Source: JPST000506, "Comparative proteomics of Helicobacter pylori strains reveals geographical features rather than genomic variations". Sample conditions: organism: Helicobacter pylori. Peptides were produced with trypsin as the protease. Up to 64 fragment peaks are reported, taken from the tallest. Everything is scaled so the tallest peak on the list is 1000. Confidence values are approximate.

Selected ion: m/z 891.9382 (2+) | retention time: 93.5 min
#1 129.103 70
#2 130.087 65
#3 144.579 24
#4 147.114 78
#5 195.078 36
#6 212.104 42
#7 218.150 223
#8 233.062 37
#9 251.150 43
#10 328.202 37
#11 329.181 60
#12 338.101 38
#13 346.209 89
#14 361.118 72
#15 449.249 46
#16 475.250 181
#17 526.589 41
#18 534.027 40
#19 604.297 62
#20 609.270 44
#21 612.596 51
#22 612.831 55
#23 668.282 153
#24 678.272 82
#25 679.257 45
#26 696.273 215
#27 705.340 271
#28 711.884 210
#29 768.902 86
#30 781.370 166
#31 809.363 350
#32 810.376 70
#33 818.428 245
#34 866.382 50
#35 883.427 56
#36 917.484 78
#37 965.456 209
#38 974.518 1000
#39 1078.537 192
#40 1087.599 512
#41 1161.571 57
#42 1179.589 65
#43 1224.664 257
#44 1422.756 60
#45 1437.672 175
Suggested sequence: MDNPTHLGVITEEQAK
ID confidence: 99%
Other candidates: none found
Chemical formula: C75H123N21O27S | Theoretical neutral mass: 1781.8618 Da | Explained intensity: 94% | Precursor neutral mass: 1781.862 Da
Peaks accounted for: y1 +K 147.114 | y2 +A 218.150 | y3 +Q 346.209 | y4 +E 475.250 | y5 +E 604.297 | y6 +T 705.340 | y7 +I 818.428 | y8 +V 917.484 | y9 +G 974.518 | y10 +L 1087.599 | y11 +H 1224.664 | y11++ 612.831 | y13 +PT 1422.756 | y13++ 711.884 | y14++ +N 768.902 | b3 +MDN 361.118 | b6 +PTH 696.273 | b7 +L 809.363 | b8 +G 866.382 | b9 +V 965.456 | b10 +I 1078.537 | b11 +T 1179.589 | b13 +EE 1437.672 | y1-H2O 129.103 | y1-NH3 130.087 | y3-NH3 329.181 | b6-H2O 678.272 | b6-NH3 679.257 | b11-H2O 1161.571 | b15-NH3++ 810.376 | a6 668.282 | a7 781.370 | parent-NH3++ 883.427 | internal-NP 212.104 | internal-HL 251.150 | internal-PTHL 449.249